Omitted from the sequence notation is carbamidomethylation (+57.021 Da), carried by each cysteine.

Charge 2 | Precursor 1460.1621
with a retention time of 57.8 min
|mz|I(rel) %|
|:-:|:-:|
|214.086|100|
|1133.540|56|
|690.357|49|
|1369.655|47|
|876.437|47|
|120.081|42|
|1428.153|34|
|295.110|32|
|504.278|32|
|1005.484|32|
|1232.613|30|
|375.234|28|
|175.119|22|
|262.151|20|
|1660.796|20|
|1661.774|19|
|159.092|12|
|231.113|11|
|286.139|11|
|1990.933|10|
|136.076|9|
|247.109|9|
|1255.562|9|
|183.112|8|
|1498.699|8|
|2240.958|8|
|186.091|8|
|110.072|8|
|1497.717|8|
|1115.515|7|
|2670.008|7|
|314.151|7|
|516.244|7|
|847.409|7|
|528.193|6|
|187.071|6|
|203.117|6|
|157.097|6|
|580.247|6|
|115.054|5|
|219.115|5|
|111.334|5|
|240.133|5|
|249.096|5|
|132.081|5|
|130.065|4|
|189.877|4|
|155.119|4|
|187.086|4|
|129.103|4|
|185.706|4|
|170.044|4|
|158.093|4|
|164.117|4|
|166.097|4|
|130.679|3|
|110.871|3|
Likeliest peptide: FM[Oxidation]VGEVSYGSWYQHVQEWWELSR (confidence 99%)
Modifications: oxidation on M2 | Chemical formula: C136H183N33O38S | Intensity explained: 67% | Backbone bonds with an ion: 15 of 22 | Protein: Sulfotransferase 1A1 (SULT1A1, P50225) | Organism: Homo sapiens | Precursor neutral mass: 2918.310 Da | Residues the ladder does not order: F1-M2, V3-E5, V6-Y8, G9-W11
Annotation: 1133.540 [y_8], 690.357 [y_5], 1369.655 [y_10], 876.437 [y_6], 120.081 [F immonium], 295.110 [b_2], 504.278 [y_4], 1005.484 [y_7], 1232.613 [y_9], 375.234 [y_3], 175.119 [y_1], 262.151 [y_2], 1660.796 [y_12], 159.092 [W immonium], 231.113 [b_2-CH4SO], 286.139 [int(VGE)], 1990.933 [y_15], 136.076 [Y immonium], 247.109 [int(M[Oxidation]V)], 110.072 [H immonium], 1497.717 [y_11], 1115.515 [y_8-H2O], 516.244 [b_5-CH4SO], 187.071 [int(GE)], 157.097 [int(VG)], 580.247 [b_5], 219.115 [int(M[Oxidation]V-CO)], 129.103 [int(VG-CO)], 158.093 [y_1-NH3]

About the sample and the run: The biological source of the sample is Homo sapiens. Digestion was done with trypsin. The spectra were recorded with HCD fragmentation.